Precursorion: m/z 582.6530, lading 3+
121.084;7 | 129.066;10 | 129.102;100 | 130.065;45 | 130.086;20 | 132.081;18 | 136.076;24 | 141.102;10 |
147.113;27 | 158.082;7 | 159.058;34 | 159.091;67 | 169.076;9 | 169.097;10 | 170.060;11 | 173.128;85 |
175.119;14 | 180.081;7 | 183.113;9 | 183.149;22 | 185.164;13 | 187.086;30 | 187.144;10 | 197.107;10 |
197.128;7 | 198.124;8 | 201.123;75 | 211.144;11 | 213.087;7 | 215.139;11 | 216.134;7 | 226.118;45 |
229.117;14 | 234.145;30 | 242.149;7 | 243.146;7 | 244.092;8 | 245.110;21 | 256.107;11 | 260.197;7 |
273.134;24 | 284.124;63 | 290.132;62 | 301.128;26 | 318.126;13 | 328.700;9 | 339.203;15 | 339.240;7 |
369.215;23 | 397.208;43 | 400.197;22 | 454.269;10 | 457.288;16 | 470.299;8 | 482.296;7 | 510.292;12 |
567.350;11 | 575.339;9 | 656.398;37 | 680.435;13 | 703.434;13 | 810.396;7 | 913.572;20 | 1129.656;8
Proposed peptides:
1. MWSIVTDPIKDLISK [very high, 98%]
Formula: C80H132N18O23S
Calculated monoisotopic mass: 1744.9433 Da
Precursor error: -3.5 ppm
Intensity explained: 32%
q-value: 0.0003
Neutral mass: 1744.937 Da
Fragment matches: 147.11 [y1 +K]; 234.15 [y2 +S]; 575.34 [y5 +DLI]; 703.43 [y6 +K]; 913.57 [y8 +PI]; 457.29 [y8 2+]; 318.13 [b2 +MW]; 129.10 [y1-H2O]; 130.09 [y1-NH3]; 216.13 [y2-H2O]; 290.13 [a2]; 339.24 [internal-PIK]; 454.27 [internal-DPIK]; 470.30 [internal-IKDL]; 567.35 [internal-PIKDL]; 680.44 [internal-PIKDLI]; 159.09 [imm(W)]

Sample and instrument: The proteins had been digested by trypsin. The fragmentation method was HCD.